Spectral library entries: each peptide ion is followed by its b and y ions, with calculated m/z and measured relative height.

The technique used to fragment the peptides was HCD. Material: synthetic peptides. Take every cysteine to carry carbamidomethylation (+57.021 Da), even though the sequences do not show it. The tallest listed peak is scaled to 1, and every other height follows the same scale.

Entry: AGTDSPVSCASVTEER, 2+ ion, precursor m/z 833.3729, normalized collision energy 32
1) 1234.573; 1.000 y11
2) 1038.452; 0.953 y9
3) 951.420; 0.348 y8
4) 617.790; 0.324 y11^2+
5) 791.389; 0.253 y7
6) 720.352; 0.237 y6
7) 534.252; 0.214 y4
8) 1137.521; 0.208 y10
9) 1321.605; 0.176 y12
10) 304.162; 0.145 y2
11) 432.173; 0.142 b5
12) 175.119; 0.096 y1
13) 633.320; 0.092 y5
14) 230.114; 0.068 b3
15) 433.204; 0.063 y3
16) 661.306; 0.062 y12^2+
17) 345.140; 0.054 b4
18) 1436.632; 0.049 y13
19) 628.294; 0.049 b7
20) 129.066; 0.036 b2
21) 529.225; 0.035 b6
22) 715.326; 0.017 b8
23) 946.393; 0.010 b10
24) 569.264; 0.006 y10^2+
25) 875.356; 0.006 b9

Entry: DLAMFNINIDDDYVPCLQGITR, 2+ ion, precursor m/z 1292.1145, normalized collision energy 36
1) 944.498; 1.000 y8
2) 300.155; 0.422 b3
3) 229.118; 0.257 b2
4) 446.272; 0.138 y4
5) 1551.711; 0.126 y13
6) 1043.567; 0.119 y9
7) 1206.630; 0.117 y10
8) 1321.657; 0.116 y11
9) 1436.684; 0.052 y12
10) 276.167; 0.050 y2
11) 175.119; 0.049 y1
12) 578.264; 0.042 b5
13) 431.196; 0.040 b4

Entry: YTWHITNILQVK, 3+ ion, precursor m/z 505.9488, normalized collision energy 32
1) 533.324; 1.000 y9^2+
2) 487.324; 0.873 y4
3) 815.499; 0.646 y7
4) 928.583; 0.518 y8
5) 676.888; 0.486 y11^2+
6) 626.364; 0.355 y10^2+
7) 246.181; 0.340 y2
8) 714.451; 0.323 y6
9) 374.240; 0.296 y3
10) 600.408; 0.247 y5
11) 588.257; 0.244 b4
12) 147.113; 0.208 y1
13) 916.431; 0.208 b7
14) 265.118; 0.184 b2
15) 1065.641; 0.138 y9
16) 701.341; 0.130 b5
17) 1029.515; 0.072 b8
18) 802.388; 0.059 b6
19) 458.719; 0.034 b7^2+
20) 294.632; 0.032 b4^2+
21) 401.698; 0.029 b6^2+
22) 244.166; 0.027 y4^2+
23) 300.708; 0.023 y5^2+
24) 1142.599; 0.022 b9
25) 351.174; 0.012 b5^2+
26) 357.729; 0.010 y6^2+

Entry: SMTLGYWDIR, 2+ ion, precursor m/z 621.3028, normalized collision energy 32
1) 809.394; 1.000 y6
2) 288.203; 0.638 y2
3) 1023.526; 0.495 y8
4) 922.478; 0.384 y7
5) 219.080; 0.329 b2
6) 320.127; 0.258 b3
7) 589.309; 0.182 y4
8) 752.373; 0.179 y5
9) 175.119; 0.159 y1
10) 403.230; 0.063 y3
11) 490.233; 0.029 b5
12) 405.201; 0.020 y6^2+

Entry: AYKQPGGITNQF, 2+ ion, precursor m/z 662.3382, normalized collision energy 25
1) 833.415; 1.000 y8
2) 491.261; 0.762 b4
3) 579.799; 0.410 b11^2+
4) 815.441; 0.357 b8
5) 1089.569; 0.313 y10
6) 363.203; 0.263 b3
7) 1030.532; 0.238 b10
8) 294.145; 0.221 y2
9) 961.474; 0.191 y9
10) 509.235; 0.167 y4
11) 916.489; 0.164 b9
12) 235.108; 0.145 b2
13) 645.336; 0.133 b6
14) 515.769; 0.130 b10^2+
15) 166.086; 0.121 y1
16) 545.288; 0.073 y10^2+
17) 626.820; 0.069 y11^2+
18) 736.362; 0.060 y7
19) 408.188; 0.055 y3
20) 1158.590; 0.051 b11
21) 588.314; 0.049 b5
22) 458.748; 0.029 b9^2+
23) 622.320; 0.028 y5

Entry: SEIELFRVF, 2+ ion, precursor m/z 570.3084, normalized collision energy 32
1) 810.451; 1.000 y6
2) 217.082; 0.813 b2
3) 681.408; 0.667 y5
4) 923.535; 0.627 y7
5) 568.324; 0.402 y4
6) 166.086; 0.177 y1
7) 330.166; 0.152 b3
8) 421.256; 0.148 y3
9) 265.155; 0.068 y2
10) 459.209; 0.060 b4

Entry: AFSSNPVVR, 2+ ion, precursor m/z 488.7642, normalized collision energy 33
1) 758.416; 1.000 y7
2) 470.309; 0.410 y4
3) 671.383; 0.239 y6
4) 219.113; 0.211 b2
5) 584.352; 0.129 y5
6) 175.119; 0.082 y1
7) 306.145; 0.041 b3
8) 235.658; 0.034 y4^2+
9) 905.484; 0.027 y8
10) 274.187; 0.023 y2
11) 292.679; 0.016 y5^2+
12) 373.256; 0.015 y3
13) 507.220; 0.004 b5

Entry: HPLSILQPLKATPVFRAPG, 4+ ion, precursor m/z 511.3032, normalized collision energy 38
1) 547.299; 1.000 y5
2) 743.420; 0.799 y7
3) 548.319; 0.738 b5
4) 235.119; 0.446 b2
5) 915.505; 0.434 y9
6) 661.403; 0.342 b6
7) 173.092; 0.333 y2
8) 646.367; 0.297 y6
9) 844.468; 0.263 y8
10) 435.235; 0.254 b4
11) 1043.600; 0.197 y10
12) 522.303; 0.156 y10^2+
13) 400.230; 0.147 y4
14) 627.372; 0.128 y12^2+
15) 789.462; 0.112 b7
16) 372.214; 0.104 y7^2+
17) 244.129; 0.089 y3
18) 348.203; 0.081 b3
19) 500.303; 0.079 b9^2+
20) 1156.684; 0.063 y11
21) 600.361; 0.061 b16^3+
22) 999.599; 0.054 b9
23) 650.393; 0.050 b12^2+
24) 578.846; 0.034 y11^2+